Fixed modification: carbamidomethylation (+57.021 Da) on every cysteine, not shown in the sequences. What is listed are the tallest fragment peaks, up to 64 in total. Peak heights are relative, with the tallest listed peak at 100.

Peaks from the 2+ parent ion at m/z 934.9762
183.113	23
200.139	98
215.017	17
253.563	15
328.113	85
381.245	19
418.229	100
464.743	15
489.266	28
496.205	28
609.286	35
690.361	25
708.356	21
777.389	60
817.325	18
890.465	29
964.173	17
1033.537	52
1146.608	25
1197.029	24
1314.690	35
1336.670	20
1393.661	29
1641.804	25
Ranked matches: {"NIPDDPAIVSMNIAPSSK": 0.90}
Theoretical neutral mass: 1867.9350 Da | Explained intensity: 63% | Cleavages seen: 6 of 17 | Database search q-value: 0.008 | Order not fixed by the main ion series: N1-I2, P3-D5, P6-A7, V9-I13, P15-K18
Fragment assignments:
y4: 418.229
y5: 489.266
y10: 1033.537
y11: 1146.608
y13: 1314.690
y16: 1641.804
a2: 200.139
int. PDD: 328.113
int. PAIV: 381.245
int. PDDPA: 496.205
int. PDDPAI: 609.286

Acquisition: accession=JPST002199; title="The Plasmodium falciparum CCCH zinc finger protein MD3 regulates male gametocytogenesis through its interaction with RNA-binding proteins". Sample conditions: organism: Plasmodium falciparum. The digest was prepared with trypsin. Fragmentation was carried out by HCD.